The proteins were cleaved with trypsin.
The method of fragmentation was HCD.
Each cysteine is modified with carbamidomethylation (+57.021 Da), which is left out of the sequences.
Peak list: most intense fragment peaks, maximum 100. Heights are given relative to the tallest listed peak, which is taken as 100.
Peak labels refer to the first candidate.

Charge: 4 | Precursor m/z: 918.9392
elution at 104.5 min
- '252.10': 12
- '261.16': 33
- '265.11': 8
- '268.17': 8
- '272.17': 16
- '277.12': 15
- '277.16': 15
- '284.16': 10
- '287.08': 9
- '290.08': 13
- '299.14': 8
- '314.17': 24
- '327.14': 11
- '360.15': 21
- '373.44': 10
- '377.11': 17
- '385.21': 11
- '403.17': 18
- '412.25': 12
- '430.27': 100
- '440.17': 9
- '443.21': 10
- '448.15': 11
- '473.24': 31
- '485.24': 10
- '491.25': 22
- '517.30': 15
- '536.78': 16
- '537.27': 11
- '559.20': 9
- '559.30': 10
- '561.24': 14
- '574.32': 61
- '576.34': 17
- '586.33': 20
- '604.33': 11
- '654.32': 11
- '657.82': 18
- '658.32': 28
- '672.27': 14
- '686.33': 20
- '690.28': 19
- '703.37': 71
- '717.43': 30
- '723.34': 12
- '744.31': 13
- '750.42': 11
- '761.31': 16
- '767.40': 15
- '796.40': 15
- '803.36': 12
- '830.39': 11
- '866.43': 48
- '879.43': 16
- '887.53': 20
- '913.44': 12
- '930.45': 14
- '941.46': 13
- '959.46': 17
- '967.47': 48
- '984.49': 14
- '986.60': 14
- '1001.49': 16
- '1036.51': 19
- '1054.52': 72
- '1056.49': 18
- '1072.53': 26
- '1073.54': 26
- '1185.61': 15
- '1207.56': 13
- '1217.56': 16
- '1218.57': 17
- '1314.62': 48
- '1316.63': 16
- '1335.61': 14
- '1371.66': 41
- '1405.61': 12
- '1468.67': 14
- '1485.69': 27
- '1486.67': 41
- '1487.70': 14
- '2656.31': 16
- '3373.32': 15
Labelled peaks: 430.27 -> y4, 517.30 -> y5, 574.32 -> y6, 703.37 -> y7, 866.43 -> y8, 967.47 -> y9, 1054.52 -> y10, 1217.56 -> y11, 1314.62 -> y12, 657.82 -> y12^2+, 1371.66 -> y13, 686.33 -> y13^2+, 1485.69 -> y14, 261.16 -> b2, 491.25 -> b4, 604.33 -> b5, 767.40 -> b6, 930.45 -> b7, 1001.49 -> b8, 1072.53 -> b9, 1185.61 -> b10, 412.25 -> y4-18, 1036.51 -> y10-18, 1468.67 -> y14-17, 473.24 -> b4-18, 586.33 -> b5-18, 576.34 -> a5, 277.12 -> int(FE), 277.16 -> int(IY), 284.16 -> int(SPV), 290.08 -> int(CE), 299.14 -> int(YY-28), 314.17 -> int(ALE), 327.14 -> int(YY), 377.11 -> int(SCE), 385.21 -> int(AALE), 403.17 -> int(CEL), 443.21 -> int(ELAE), 448.15 -> int(EASC), 658.32 -> y12^2+ isotope, 1073.54 -> b9 isotope, 1218.57 -> y11 isotope
Putative peptide: IFETIYYAALEASCELAELNGPYSTYEGSPVSK 0.99
Elemental formula: C166H246N36O56S
Calculated monoisotopic mass: 3671.7229 Da
Intensity explained: 65%
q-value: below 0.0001